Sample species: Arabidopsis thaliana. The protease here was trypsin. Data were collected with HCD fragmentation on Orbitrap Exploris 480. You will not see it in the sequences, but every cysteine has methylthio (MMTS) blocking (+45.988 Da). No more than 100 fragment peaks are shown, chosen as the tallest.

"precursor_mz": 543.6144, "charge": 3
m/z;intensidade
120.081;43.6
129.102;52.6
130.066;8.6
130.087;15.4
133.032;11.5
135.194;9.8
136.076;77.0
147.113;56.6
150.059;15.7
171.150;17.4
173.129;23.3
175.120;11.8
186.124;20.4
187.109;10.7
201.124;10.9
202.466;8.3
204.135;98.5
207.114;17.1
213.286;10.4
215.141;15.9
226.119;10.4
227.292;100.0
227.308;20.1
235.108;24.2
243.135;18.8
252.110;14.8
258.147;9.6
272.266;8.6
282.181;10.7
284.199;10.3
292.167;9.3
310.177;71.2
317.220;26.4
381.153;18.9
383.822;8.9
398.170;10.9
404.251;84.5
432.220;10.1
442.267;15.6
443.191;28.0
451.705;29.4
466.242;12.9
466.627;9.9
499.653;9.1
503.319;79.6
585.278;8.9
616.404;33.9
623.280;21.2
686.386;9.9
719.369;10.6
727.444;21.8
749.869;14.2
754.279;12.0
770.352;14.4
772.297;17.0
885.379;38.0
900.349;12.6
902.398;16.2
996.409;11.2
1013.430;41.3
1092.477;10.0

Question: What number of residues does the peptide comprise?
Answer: The peptide has 14 residues.

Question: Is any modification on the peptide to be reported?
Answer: None to report.

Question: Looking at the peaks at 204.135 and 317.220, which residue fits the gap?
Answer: Here the gap is 113.085, a match for leucine or isoleucine (L/I) with its residue mass of 113.084.

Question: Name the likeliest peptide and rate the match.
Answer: IENHEFDQLVSIGK
Estimated probability: 99%

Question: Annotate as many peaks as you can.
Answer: y1 = 147.113; y2 = 204.135; y3 = 317.220; y4 = 404.251; y5 = 503.319; y6 = 616.404; b2 = 243.135; b5 = 623.280; b6 = 770.352; b7 = 885.379; b7²⁺ = 443.191; b8 = 1013.430; y1-H2O = 129.102; y1-NH3 = 130.087; y2-H2O = 186.124; y2-NH3 = 187.109; y7-NH3 = 727.444; y13-NH3²⁺ = 749.869; b8-NH3 = 996.409; a2 = 215.141; int(SI-CO) = 173.129; int(SI) = 201.124; int(NH) = 252.110; int(SIG) = 258.147; int(ENH) = 381.153; imm(F) = 120.081

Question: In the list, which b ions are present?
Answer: b2, b5, b6, b7 and b8.